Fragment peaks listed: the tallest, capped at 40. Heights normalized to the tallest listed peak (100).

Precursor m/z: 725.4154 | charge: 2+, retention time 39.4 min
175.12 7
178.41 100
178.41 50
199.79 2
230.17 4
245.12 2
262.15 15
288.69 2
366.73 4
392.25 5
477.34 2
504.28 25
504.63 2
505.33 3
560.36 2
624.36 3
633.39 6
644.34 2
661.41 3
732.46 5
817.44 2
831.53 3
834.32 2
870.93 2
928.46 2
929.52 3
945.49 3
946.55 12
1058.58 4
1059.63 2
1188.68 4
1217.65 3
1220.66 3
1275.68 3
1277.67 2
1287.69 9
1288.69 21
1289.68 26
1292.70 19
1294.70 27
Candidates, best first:
1) [TMTpro]-SLQVVDLESR [99%]
Mass error: +0.2 ppm; Share of listed intensity explained: 26%; Protein's organism: Homo sapiens; Residues the ladder does not order: none
Interpreted peaks: [(175.12, "y1"), (245.12, "y2-17"), (262.15, "y2"), (392.25, "b1"), (477.34, "a2"), (504.28, "y4"), (505.33, "b2"), (633.39, "b3"), (732.46, "b4"), (817.44, "y7"), (831.53, "b5"), (928.46, "y8-17"), (929.52, "b6-17"), (945.49, "y8"), (946.55, "b6"), (1058.58, "y9"), (1059.63, "b7"), (1188.68, "b8")]

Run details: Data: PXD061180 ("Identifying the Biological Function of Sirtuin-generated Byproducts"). Sample organism: Homo sapiens. Proteolytic enzyme: trypsin. Peptides were fragmented with HCD and the spectra were recorded on Orbitrap Fusion Lumos.